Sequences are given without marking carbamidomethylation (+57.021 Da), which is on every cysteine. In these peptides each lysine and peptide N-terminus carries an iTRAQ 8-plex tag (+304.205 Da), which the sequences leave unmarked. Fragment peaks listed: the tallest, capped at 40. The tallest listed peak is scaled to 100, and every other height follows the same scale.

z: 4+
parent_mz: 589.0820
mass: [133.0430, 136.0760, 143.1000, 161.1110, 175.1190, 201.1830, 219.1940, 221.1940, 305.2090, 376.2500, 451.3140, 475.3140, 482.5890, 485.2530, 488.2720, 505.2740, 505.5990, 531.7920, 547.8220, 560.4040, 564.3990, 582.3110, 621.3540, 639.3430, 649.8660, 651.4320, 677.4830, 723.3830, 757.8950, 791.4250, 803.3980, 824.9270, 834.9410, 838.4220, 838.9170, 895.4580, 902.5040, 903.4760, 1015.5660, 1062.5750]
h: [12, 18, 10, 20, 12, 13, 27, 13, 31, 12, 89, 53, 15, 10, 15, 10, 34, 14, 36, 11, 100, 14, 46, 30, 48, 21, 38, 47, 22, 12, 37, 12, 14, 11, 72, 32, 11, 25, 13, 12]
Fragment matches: 564.3990 is y(2), 451.3140 is y(1), 838.9170 is b(10)++, 649.8660 is b(7)++, 723.3830 is b(8)++, 621.3540 is b(6)++, 677.4830 is y(3), 803.3980 is b(9)++, 547.8220 is b(5)++, 895.4580 is b(11)++, 305.2090 is cleaved tag, 133.0430 is C(cam) immonium
Proposed peptide: GGKNEFGM[Oxidation]CAILK (very strong, 99%)
Modified residues: oxidation on M8 | Molecular formula: C82[13C]21H173N26[15N]3O28S2 | Mass error: -3.1 ppm | Cleavages seen: 8 of 12 | Protein match: Cysteine protease (PHATRDRAFT_25433, B7FSZ7) | Protein positions: 340-352 | Measured neutral mass: 2352.299 Da | Order not shown by the fragments: G1-E5

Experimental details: Species of origin: Phaeodactylum tricornutum. Experimental condition: material: cells. The digesting enzyme was trypsin. The spectra were recorded on LTQ Orbitrap Velos.